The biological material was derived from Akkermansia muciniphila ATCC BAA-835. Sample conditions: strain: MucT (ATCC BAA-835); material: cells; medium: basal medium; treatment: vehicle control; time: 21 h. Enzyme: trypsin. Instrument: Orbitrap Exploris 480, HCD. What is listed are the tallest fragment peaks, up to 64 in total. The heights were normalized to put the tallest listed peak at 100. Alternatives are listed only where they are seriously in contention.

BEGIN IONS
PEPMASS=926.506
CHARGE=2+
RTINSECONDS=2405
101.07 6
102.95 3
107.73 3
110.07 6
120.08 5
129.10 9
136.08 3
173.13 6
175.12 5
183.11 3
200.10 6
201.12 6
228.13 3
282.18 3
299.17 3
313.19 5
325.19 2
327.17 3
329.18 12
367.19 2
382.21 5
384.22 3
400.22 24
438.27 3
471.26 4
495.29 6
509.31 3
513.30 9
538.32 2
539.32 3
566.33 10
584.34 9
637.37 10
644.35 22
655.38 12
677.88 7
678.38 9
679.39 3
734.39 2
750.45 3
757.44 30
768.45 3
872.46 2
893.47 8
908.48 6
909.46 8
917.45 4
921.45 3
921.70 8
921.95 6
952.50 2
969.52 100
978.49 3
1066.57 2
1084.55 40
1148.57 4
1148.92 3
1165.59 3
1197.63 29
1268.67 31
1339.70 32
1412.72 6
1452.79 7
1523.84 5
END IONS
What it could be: {"TVQALAALDPDIPVCVAR": "confident, 99%"}
Formula: C81H138N22O25S | Matched intensity: 75% | Bonds covered: 12 of 17 | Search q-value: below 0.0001 | From protein: Ribosomal RNA small subunit methyltransferase I (rsmI, B2UPG8) | Species: Akkermansia muciniphila | Neutral mass: 1850.997 Da | Order not fixed by the main ion series: T1-V2, P13-A17
Annotated peaks: 969.52 (y9) | 1084.55 (y10) | 1339.70 (y13) | 1268.67 (y12) | 757.44 (y7) | 1197.63 (y11) | 400.22 (b4) | 644.35 (y6) | 655.38 (b7) | 329.18 (b3) | 566.33 (b6-H2O) | 637.37 (b7-H2O) | 513.30 (b5) | 584.34 (b6) | 1452.79 (y14) | 495.29 (b5-H2O) | 101.07 (imm Q) | 200.10 (QA internal) | 201.12 (b2) | 173.13 (a2) | 313.19 (QAL internal) | 175.12 (y1) | 382.21 (b4-H2O) | 1523.84 (y15) | 228.13 (VQ internal) | 750.45 (b8-H2O) | 384.22 (QALA internal) | 183.11 (b2-H2O) | 299.17 (VQA internal) | 872.46 (y8)